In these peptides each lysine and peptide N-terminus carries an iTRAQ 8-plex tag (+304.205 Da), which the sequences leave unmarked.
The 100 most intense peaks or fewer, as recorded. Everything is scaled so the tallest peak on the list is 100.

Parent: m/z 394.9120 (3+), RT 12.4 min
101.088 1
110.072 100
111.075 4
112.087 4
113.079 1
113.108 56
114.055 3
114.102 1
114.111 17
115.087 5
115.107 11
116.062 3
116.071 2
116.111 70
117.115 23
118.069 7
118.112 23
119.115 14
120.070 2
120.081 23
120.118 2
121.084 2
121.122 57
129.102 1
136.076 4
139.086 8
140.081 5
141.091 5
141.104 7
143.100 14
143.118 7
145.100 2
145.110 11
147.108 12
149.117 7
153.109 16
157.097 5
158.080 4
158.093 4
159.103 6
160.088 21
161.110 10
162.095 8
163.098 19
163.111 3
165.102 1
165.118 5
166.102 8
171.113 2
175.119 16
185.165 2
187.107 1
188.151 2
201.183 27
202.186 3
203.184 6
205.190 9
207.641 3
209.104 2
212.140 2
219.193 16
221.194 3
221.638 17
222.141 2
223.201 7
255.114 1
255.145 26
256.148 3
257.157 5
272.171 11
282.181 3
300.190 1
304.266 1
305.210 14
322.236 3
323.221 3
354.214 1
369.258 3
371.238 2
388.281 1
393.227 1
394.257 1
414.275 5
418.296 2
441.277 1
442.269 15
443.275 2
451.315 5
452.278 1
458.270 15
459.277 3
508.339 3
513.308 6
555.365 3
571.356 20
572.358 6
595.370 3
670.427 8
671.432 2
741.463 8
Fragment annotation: 175.119 [y1]; 272.171 [y2]; 371.238 [y3]; 458.270 [y4]; 571.356 [y5]; 670.427 [y6]; 741.463 [y7]; 442.269 [b1]; 221.638 [b1²⁺]; 513.308 [b2]; 257.157 [b2²⁺]; 158.093 [y1-NH3]; 255.145 [y2-NH3]; 354.214 [y3-NH3]; 414.275 [a1]; 143.118 [internal-AV-CO]; 171.113 [internal-AV]; 187.107 [internal-SV]; 282.181 [internal-VLS-H2O]; 300.190 [internal-VLS]; 110.072 [immonium H]; 112.087 [immonium R-NH3]; 305.210 [cleaved tag]; 113.108 [reporter]; 114.102 [reporter]; 114.111 [reporter]; 115.107 [reporter]; 116.111 [reporter]; 117.115 [reporter]; 118.112 [reporter]; 119.115 [reporter]; 120.118 [reporter]; 121.122 [reporter]; 111.075 [immonium H+i]; 222.141 [b1²⁺+i]; 256.148 [y2-NH3+i]; 443.275 [b1+i]; 459.277 [y4+i]; 572.358 [y5+i]; 671.432 [y6+i]
Candidate sequences:
  HAVLSVPR: 0.99
PTMs: only the fixed ones
Mass error: -3.9 ppm
Share of listed intensity explained: 63%
From protein: Brevican (A0A3Q1FNC1)
Protein positions: 74-81
Organism: Acanthochromis polyacanthus

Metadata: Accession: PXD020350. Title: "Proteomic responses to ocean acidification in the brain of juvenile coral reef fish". Sample: Acanthochromis polyacanthus. Sample conditions: material: whole brain; time: juvenile, 5 weeks old; extract: protein, tryptic peptides, SCX fractionated; mixed channels: control and elevated CO2 (short-term, long-term, inter-generational) for sensitive and tolerant parental phenotypes. Protein digestion was performed with trypsin. Acquisition instrument: Q Exactive HF.